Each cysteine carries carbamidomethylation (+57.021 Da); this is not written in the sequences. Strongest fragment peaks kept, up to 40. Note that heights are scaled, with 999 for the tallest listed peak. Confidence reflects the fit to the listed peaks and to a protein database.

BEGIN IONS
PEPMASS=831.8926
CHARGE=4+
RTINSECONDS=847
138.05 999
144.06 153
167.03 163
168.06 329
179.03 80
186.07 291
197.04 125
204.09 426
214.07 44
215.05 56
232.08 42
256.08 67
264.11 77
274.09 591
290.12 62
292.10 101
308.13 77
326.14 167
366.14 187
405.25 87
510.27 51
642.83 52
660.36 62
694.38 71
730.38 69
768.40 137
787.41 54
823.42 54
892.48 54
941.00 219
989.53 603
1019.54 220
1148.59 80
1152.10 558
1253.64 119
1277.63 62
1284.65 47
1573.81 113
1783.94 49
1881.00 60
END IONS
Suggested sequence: STHPPPLPAKEEPVEALTFSR and O-linked sugar of composition HexNAc2Hex2NeuAc1 (+1021.360 Da), position not fixed by the fragments
Assignment confidence: very likely, 90%
Precursor neutral mass: 3323.541 Da
Annotated peaks:
y6	694.38
y7	823.42
y9	1019.54
y10	1148.59
y11	1277.63
y14	1573.81
y14++	787.41
y16	1783.94
y16++	892.48
y17	1881.00
y17++	941.00
y18++	989.53
b3	326.14
b7	730.38
b12	1284.65
b12++	642.83
b3-H2O	308.13
ox HexNAc fragment	138.05
ox HexNAc fragment	144.06
ox HexNAc-2H2O	168.06
ox HexNAc-H2O	186.07
ox HexNAc	204.09
ox NeuAc-H2O	274.09
ox NeuAc	292.10
ox HexHexNAc	366.14
Y0+++	768.40
Y0++	1152.10
Y1++	1253.64
int. PPPL	405.25

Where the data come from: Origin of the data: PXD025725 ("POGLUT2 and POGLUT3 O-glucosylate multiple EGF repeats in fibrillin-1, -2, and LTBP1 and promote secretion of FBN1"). The sample analysed here came from Homo sapiens. Sample conditions: strain: HEK293T; material: recombinant protein purified from conditioned medium; genotype: wild type; protein: LTBP1. The peptides come from proteins digested with trypsin. Mass spectrometer Q Exactive, fragmentation HCD.